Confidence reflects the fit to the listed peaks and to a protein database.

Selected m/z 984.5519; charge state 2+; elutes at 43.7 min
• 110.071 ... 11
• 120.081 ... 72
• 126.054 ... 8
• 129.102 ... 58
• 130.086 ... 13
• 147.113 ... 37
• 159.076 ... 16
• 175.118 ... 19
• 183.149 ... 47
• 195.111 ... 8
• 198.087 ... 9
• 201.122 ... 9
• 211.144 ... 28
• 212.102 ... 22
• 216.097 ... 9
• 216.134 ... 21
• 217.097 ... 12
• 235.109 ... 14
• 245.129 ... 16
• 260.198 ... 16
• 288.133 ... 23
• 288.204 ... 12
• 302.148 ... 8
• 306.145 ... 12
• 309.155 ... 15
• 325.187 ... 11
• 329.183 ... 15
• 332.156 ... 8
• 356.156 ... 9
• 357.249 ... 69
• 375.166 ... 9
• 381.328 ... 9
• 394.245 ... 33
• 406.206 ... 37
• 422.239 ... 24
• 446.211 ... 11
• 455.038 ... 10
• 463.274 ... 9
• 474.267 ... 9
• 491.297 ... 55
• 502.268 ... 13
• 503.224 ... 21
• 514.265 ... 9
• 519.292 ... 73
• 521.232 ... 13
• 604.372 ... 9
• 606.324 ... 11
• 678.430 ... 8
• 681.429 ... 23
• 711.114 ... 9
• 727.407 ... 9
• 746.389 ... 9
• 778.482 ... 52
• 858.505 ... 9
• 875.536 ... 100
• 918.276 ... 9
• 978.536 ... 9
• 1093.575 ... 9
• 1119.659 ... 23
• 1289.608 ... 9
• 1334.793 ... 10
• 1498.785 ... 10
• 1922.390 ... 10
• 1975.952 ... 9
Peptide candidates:
#1 SAFSAGLSKPFPPPNIPIK (confidence 99%)
Chemical formula: C94H146N22O24
Calculated monoisotopic mass: 1967.0880 Da
Precursor mass error: +0.6 ppm
Intensity explained: 74%
Explained peaks: 120.081 imm F | 129.102 y1-H2O | 130.086 y1-NH3 | 147.113 y1 | 159.076 b2 | 183.149 internal IP-CO | 195.111 internal PP | 198.087 internal SAG-H2O | 201.122 internal LS | 211.144 internal IP | 212.102 internal PN | 216.097 internal SAG | 216.134 internal SK | 217.097 internal FS-H2O | 235.109 internal FS | 245.129 internal PF | 260.198 y2 | 288.133 b3-H2O | 306.145 b3 | 309.155 internal PPN | 325.187 internal PNI | 329.183 internal SAGL | 357.249 y3 | 375.166 b4-H2O | 406.206 internal PPPN | 422.239 internal PPNI | 503.224 b6-H2O | 519.292 internal PPPNI | 521.232 b6 | 681.429 y6 | 778.482 y7 | 858.505 y8-NH3 | 875.536 y8 | 1093.575 b11 | 1119.659 y10 | 1334.793 y12 | 1498.785 b15

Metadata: Recorded for this sample: run type: standard. Method used for fragmentation: HCD. Source: synthetic peptides.